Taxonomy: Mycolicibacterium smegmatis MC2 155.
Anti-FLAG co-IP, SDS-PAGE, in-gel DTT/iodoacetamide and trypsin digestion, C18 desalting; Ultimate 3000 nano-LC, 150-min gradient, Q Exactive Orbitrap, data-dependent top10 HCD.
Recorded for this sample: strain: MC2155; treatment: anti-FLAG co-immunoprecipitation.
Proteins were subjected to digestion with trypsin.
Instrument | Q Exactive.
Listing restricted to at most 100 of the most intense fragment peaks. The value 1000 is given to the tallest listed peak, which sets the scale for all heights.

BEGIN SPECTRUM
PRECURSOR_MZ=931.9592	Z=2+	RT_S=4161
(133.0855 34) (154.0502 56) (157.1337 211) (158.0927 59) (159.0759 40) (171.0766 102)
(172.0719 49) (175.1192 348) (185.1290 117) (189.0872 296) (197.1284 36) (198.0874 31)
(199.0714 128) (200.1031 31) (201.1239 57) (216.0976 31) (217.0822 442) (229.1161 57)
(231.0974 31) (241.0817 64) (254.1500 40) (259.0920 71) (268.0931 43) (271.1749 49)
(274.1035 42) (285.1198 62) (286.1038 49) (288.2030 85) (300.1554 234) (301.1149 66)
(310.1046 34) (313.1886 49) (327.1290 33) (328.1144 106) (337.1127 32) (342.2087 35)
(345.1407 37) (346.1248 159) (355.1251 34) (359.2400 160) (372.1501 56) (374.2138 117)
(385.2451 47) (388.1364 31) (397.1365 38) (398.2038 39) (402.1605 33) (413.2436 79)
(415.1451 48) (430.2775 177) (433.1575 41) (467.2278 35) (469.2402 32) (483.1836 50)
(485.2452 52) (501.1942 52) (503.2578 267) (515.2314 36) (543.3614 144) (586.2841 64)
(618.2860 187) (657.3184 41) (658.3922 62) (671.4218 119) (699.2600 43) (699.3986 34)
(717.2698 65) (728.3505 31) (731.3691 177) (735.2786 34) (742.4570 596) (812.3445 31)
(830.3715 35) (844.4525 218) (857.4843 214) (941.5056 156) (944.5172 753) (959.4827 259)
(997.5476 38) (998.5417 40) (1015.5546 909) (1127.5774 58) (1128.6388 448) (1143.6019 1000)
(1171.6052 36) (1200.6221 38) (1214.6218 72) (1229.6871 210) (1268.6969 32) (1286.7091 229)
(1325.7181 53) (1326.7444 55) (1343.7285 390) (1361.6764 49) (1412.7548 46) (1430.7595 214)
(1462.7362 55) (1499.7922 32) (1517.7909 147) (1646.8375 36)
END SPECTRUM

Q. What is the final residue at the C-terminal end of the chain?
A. Arginine (R).

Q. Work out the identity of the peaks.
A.
m/z 157.1337: LA-CO internal
m/z 158.0927: y_1-NH3
m/z 159.0759: GT internal
m/z 175.1192: y_1
m/z 185.1290: LA internal
m/z 189.0872: a_2
m/z 198.0874: GGT-H2O internal
m/z 199.0714: b_2-H2O
m/z 200.1031: AQ internal
m/z 216.0976: GGT internal
m/z 217.0822: b_2
m/z 231.0974: EE-CO internal
m/z 241.0817: EE-H2O internal
m/z 259.0920: EE internal
m/z 271.1749: y_2-NH3
m/z 274.1035: ASD internal
m/z 288.2030: y_2
m/z 313.1886: AQL internal
m/z 328.1144: b_3-H2O
m/z 345.1407: ASDA internal
m/z 346.1248: b_3
m/z 359.2400: y_3
m/z 402.1605: SDAQ internal
m/z 415.1451: b_4-H2O
m/z 430.2775: y_4
m/z 433.1575: b_4
m/z 543.3614: y_5
m/z 671.4218: y_6
m/z 717.2698: b_8-H2O
m/z 735.2786: b_8
m/z 742.4570: y_7
m/z 857.4843: y_8
m/z 944.5172: y_9
m/z 997.5476: y_10-H2O
m/z 1015.5546: y_10
m/z 1128.6388: y_11
m/z 1229.6871: y_12
m/z 1268.6969: y_13-H2O
m/z 1286.7091: y_13
m/z 1325.7181: y_14-H2O
m/z 1343.7285: y_14
m/z 1412.7548: y_15-H2O
m/z 1430.7595: y_15
m/z 1499.7922: y_16-H2O
m/z 1517.7909: y_16
m/z 1646.8375: y_17

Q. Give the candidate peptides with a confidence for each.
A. SEESSGGTLASDAQLAALR, 0.99

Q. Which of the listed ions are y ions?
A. y1, y2, y3, y4, y5, y6, y7, y8, y9, y10, y11, y12, y13, y14, y15, y16 and y17.

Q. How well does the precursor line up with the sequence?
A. Computed m/z 931.9582, giving +1.1 ppm error.

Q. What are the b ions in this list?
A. b2, b3, b4 and b8.